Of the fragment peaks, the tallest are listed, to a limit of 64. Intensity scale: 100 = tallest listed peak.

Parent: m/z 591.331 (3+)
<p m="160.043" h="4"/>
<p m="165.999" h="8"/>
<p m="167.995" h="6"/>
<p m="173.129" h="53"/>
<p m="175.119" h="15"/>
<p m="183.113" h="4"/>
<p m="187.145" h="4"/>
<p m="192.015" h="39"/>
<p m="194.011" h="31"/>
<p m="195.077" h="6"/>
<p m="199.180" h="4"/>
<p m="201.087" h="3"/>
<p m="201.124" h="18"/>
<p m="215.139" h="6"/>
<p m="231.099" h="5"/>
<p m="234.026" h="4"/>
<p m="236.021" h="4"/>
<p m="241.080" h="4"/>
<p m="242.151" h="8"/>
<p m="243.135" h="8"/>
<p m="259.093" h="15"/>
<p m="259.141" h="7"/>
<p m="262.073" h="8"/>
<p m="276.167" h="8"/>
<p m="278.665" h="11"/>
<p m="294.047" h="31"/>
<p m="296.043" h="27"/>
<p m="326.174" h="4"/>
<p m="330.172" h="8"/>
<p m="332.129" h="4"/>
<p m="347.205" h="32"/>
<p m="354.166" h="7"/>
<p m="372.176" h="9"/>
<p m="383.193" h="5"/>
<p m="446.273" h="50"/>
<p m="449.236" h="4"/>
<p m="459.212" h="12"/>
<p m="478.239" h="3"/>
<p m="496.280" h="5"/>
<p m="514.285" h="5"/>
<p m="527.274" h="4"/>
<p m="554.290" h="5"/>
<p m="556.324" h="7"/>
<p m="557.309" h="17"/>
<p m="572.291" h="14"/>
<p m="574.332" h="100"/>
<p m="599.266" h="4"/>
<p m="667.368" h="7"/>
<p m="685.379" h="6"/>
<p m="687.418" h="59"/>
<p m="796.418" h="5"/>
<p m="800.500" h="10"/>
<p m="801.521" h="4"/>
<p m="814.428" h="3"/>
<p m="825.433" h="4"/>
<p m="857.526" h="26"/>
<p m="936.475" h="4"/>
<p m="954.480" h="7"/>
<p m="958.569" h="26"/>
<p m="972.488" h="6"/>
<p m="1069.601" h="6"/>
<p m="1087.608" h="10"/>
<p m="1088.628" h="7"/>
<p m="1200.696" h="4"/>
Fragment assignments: y1 (175.119) | y2 (276.167) | y3 (347.205) | y4 (446.273) | y5 (574.332) | y6 (687.418) | y7 (800.500) | y8 (857.526) | y9 (958.569) | y10 (1087.608) | y11 (1200.696) | b2 (201.124) | b4 (459.212) | b5 (572.291) | b6 (685.379) | b7 (814.428) | b9 (972.488) | y2-NH3 (259.141) | y5-H2O (556.324) | y5-NH3 (557.309) | y5-H2O^2 (278.665) | y10-H2O (1069.601) | b2-H2O (183.113) | b5-H2O (554.290) | b6-H2O (667.368) | b7-H2O (796.418) | b9-H2O (954.480) | a2 (173.129) | internal EL-CO (215.139) | internal ET (231.099) | internal IQ (242.151) | internal EL (243.135) | internal EE (259.093) | internal EEL-H2O (354.166) | internal EEL (372.176)
Peptide matches: {"TVEELLETGLIQVATR": "99%"}
Molecular formula: C77H134N20O27; Explained intensity: 70%; Bond coverage: 13 of 15; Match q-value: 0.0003; Source protein: Kinectin (Ktn1, Q61595); Taxon: Mus musculus; Neutral mass: 1770.971 Da; Order not shown by the fragments: T1-V2

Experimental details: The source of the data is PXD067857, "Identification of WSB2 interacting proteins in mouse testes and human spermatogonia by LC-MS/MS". The study's record names Homo sapiens and Mus musculus. The study identifies proteins interacting with WSB2 in mouse testes and in a human spermatogonia cell line. Lysates were immunoprecipitated with an anti-WSB2 antibody or control IgG and the co-precipitated proteins identified by label-free LC-MS/MS. Sample conditions: material: testis lysate; treatment: anti-WSB2 pull-down. Digest: trypsin. What were the spectra measured on? Orbitrap Fusion Lumos. These are deconvoluted peaks, so an ion of higher charge, the precursor included, can appear at its 1+ m/z.